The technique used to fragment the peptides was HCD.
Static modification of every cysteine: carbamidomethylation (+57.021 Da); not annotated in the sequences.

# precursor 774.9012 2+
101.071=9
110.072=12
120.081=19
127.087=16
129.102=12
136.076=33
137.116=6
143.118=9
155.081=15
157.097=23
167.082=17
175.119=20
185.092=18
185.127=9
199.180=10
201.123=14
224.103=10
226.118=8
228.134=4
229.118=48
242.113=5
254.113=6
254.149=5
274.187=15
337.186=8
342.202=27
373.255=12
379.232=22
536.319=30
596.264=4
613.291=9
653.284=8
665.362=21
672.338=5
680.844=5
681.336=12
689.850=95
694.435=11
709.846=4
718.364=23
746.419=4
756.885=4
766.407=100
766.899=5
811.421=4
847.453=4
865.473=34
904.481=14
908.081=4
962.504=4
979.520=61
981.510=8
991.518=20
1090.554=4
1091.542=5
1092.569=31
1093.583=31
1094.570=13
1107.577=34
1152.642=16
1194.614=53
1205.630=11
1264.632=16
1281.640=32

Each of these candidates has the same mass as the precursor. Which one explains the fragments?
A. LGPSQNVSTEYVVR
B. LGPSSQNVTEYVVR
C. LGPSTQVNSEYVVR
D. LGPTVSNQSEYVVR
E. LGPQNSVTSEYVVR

Answer: B
The number of matched b and y ions is 10 for A, 13 for B, 10 for C, 8 for D and 8 for E.

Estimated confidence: 99%
Peak labels: 175.119 y1, 274.187 y2, 373.255 y3, 536.319 y4, 665.362 y5, 766.407 y6, 865.473 y7, 979.520 y8, 1107.577 y9, 1194.614 y10, 1281.640 y11, 689.850 y12^2+, 718.364 y13^2+, 1090.554 y9-NH3, 680.844 y12-H2O^2+, 681.336 y12-NH3^2+, 709.846 y13-NH3^2+, 337.186 b4-H2O, 143.118 a2, 127.087 GP-CO internal, 155.081 GP internal, 157.097 PS-CO internal, 167.082 PS-H2O internal, 185.092 PS internal, 201.123 VT internal, 224.103 GPS-H2O internal, 242.113 GPS internal, 613.291 PSSQNV internal, 101.071 immonium Q, 136.076 immonium Y